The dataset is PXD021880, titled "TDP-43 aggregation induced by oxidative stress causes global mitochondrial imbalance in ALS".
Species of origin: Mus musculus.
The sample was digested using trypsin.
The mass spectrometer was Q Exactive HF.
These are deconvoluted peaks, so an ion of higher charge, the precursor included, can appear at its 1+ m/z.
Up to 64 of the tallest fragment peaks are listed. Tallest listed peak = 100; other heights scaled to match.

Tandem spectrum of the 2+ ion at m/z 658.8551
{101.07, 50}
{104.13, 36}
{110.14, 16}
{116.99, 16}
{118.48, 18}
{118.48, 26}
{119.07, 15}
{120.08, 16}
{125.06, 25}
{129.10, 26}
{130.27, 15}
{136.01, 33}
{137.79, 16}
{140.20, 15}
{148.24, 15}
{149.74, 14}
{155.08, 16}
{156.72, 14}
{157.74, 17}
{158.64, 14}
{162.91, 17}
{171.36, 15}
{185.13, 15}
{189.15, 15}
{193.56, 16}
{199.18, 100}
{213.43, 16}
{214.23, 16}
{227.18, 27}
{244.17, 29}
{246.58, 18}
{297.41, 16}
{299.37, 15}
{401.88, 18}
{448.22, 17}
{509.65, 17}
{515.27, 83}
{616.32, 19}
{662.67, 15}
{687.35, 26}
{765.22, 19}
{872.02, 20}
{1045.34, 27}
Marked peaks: 244.17 y2; 515.27 y4; 616.32 y5; 687.35 y6; 227.18 b2; 129.10 y1-H2O; 199.18 a2; 448.22 internal FQAT; 101.07 immonium Q; 120.08 immonium F
Sequences that fit:
  IIQFQATPC(+71.04)PK (75%)
Neutral mass: 1315.696 Da